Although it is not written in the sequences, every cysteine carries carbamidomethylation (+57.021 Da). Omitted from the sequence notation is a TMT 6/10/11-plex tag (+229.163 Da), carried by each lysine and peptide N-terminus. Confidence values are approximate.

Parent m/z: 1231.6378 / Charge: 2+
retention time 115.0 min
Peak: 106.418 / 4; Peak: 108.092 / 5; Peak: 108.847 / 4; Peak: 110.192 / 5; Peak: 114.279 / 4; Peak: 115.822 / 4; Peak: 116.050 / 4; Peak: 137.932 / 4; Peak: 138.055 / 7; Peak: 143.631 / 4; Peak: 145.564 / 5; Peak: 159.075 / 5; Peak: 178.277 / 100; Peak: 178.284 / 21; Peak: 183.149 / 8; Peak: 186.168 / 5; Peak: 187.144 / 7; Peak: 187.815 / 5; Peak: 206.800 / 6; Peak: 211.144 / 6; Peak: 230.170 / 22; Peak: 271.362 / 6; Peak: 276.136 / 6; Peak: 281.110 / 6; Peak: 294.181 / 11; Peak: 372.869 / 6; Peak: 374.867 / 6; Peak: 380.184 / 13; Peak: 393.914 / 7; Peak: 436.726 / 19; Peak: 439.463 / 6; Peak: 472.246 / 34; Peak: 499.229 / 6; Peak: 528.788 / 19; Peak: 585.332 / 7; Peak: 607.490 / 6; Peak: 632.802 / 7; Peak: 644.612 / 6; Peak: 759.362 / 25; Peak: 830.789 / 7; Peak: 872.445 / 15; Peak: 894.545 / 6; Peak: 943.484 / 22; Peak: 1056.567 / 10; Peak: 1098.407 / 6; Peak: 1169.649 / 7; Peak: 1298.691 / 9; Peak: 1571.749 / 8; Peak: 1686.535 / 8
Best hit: YNHDIALLELDEPLTLNSY - 90%
Modifications: only the fixed ones
Calculated monoisotopic mass: 2461.2580 Da
Error: +1.3 ppm
Matched intensity: 21%
Neutral mass: 2461.261 Da
Termini: one end was not made by the enzyme
Order not fixed by the main ion series: Y1-D4, L10-Y19
Assigned peaks: 230.170 cleaved tag; 759.362 b4; 872.445 b5; 943.484 b6; 1056.567 b7; 1169.649 b8; 1298.691 b9

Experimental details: The study covers Canis lupus familiaris and Angiostrongylus vasorum. Recorded for this sample: material: serum; health: healthy; tmt channels: Angiostrongylus vasorum ESP-treated and PBS control, 5 dogs each; extract: post-polymer N-terminal peptides (TAILS). The proteins underwent trypsin digestion. Acquired on Orbitrap Fusion Lumos with HCD.